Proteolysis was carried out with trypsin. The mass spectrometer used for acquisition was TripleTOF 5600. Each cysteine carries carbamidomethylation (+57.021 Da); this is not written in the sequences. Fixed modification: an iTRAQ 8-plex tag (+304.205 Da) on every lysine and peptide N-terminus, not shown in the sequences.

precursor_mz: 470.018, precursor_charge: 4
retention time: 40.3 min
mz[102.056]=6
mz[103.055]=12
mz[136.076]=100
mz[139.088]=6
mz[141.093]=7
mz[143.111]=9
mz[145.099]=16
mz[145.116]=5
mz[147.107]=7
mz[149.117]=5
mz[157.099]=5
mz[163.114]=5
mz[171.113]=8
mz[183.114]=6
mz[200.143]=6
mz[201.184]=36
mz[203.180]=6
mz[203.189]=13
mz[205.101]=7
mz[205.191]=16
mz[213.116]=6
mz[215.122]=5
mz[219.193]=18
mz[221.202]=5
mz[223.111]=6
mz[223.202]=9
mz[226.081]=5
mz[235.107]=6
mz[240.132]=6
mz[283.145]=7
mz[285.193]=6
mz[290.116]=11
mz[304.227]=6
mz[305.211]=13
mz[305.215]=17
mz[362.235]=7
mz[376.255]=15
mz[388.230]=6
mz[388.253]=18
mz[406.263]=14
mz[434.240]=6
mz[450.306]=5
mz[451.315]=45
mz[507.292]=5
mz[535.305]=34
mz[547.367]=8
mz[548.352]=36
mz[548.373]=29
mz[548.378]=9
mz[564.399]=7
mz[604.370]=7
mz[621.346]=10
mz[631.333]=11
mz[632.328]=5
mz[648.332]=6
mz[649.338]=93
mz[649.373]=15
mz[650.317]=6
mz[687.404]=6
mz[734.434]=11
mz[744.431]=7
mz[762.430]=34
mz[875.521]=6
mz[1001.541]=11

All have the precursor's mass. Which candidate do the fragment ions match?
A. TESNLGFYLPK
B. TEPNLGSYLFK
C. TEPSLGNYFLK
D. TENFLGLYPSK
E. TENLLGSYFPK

E

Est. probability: 0.99
Ion assignments:
  136.076 Y immonium
  649.338 b3
  451.315 y1
  535.305 b2
  762.430 b4
  548.373 y2
  305.215 intact tag
  406.263 b1
  734.434 a4
  1001.541 b7-18
  631.333 b3-18
  621.346 a3
  171.113 internal-LG
  744.431 b4-18
  102.056 E immonium
  875.521 b5
  632.328 b3-17